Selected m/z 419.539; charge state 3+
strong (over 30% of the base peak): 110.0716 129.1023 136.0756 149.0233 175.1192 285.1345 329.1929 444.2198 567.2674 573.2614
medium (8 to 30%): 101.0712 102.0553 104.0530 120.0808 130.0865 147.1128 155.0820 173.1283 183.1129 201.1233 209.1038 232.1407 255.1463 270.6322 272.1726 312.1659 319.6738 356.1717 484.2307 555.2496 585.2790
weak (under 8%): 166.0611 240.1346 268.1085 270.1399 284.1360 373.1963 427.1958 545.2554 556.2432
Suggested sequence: FHAQTVEN[Deamidated]GPR (confidence 0.99)
Modified residues: deamidation on N8 | Formula: C54H81N17O18 | Theoretical neutral mass: 1255.5945 Da | Bonds covered: 9 of 10 | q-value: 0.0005 | Source protein: Staphylococcal nuclease domain-containing protein 1 (DPMN_051193, A0A9D4CJC2) | Residues: 692-702 | Neutral mass: 1255.595 Da
Fragment assignments:
175.1192,y1
272.1726,y2
329.1929,y3
444.2198,y4
573.2614,y5
285.1345,b2
356.1717,b3
484.2307,b4
585.2790,b5
255.1463,y2-NH3
312.1659,y3-NH3
427.1958,y4-NH3
555.2496,y5-H2O
567.2674,b5-H2O
284.1360,b5-H2O²⁺
155.0820,internal GP
173.1283,internal TV-CO
183.1129,internal TV-H2O
201.1233,internal TV
209.1038,internal HA
101.0712,imm Q
102.0553,imm E
110.0716,imm H
120.0808,imm F

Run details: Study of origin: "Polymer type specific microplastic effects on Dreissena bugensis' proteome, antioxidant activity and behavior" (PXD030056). This sample is of Dreissena rostriformis bugensis origin. The sample: material: digestive gland. Digestion protease: trypsin. The spectra were recorded on Q Exactive HF-X.